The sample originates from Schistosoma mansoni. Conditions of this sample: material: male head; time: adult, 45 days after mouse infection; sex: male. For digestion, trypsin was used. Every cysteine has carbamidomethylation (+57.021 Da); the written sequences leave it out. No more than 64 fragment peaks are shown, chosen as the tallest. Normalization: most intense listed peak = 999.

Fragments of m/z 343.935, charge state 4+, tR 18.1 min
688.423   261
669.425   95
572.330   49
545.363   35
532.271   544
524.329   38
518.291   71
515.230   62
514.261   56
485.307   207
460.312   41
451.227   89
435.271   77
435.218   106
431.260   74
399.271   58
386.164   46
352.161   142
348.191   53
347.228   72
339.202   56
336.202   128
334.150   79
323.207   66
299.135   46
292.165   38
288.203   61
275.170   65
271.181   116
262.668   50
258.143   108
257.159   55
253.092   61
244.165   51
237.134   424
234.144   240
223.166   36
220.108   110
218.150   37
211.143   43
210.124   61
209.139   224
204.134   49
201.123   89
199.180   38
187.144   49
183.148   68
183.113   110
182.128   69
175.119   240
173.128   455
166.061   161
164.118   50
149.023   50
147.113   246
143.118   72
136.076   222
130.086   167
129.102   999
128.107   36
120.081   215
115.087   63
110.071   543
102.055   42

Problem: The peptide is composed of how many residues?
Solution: 12 amino acid residues.

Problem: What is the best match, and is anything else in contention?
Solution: {"VVHVDYKPSNSK": 0.95}

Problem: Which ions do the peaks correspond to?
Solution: 129.102 = y1-H2O, 532.271 = y5, 110.071 = imm H, 147.113 = y1, 234.144 = y2, 136.076 = imm Y, 130.086 = y1-NH3, 352.161 = internal-HVD, 336.202 = b3, 435.218 = y4, 451.227 = internal-VHVD, 435.271 = b4, 514.261 = y5-H2O, 348.191 = y3, 299.135 = internal-PSN, 386.164 = internal-PSNS

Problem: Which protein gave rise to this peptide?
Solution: Leucine aminopeptidase 1 (D6BNU4), residues 247 to 258 (shared; other genes: 2).

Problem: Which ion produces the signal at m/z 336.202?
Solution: Ion: b3. m/z: 336.202. Corresponds to the first 3 residues (VVH), charge 1+.

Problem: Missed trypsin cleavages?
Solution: It has none.